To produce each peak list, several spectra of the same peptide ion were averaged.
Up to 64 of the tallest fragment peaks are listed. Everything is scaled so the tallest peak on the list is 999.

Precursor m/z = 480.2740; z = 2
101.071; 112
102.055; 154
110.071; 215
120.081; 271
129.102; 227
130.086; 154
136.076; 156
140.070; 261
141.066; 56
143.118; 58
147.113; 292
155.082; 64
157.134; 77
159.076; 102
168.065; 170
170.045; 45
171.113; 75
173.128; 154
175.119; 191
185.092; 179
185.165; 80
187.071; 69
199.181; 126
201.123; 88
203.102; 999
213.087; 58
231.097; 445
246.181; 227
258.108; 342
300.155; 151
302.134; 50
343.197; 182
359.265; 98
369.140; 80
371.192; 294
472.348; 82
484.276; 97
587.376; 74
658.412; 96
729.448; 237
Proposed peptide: TEAADLIVK
P(correct): 99%
Other possibilities: none
Elemental formula: C42H74N10O15
Matched intensity: 60%
Bonds covered: 7 of 8
Protein match: Isocitrate dehydrogenase [NADP] (icd, P08200)
Protein positions: 370-378
Organism: Escherichia coli
Stretches of unproven order: T1-E2
Fragment annotation:
- 102.06: imm. E
- 129.10: y1-H2O
- 130.09: y1-NH3
- 147.11: y1
- 159.08: int AD-CO
- 187.07: int AD
- 203.10: a2
- 213.09: b2-H2O
- 231.10: b2
- 246.18: y2
- 258.11: int AAD
- 300.16: int ADL
- 302.13: b3
- 359.27: y3
- 371.19: int AADL
- 472.35: y4
- 587.38: y5
- 658.41: y6
- 729.45: y7

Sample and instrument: Source organism: Escherichia coli. Which fragmentation method? HCD.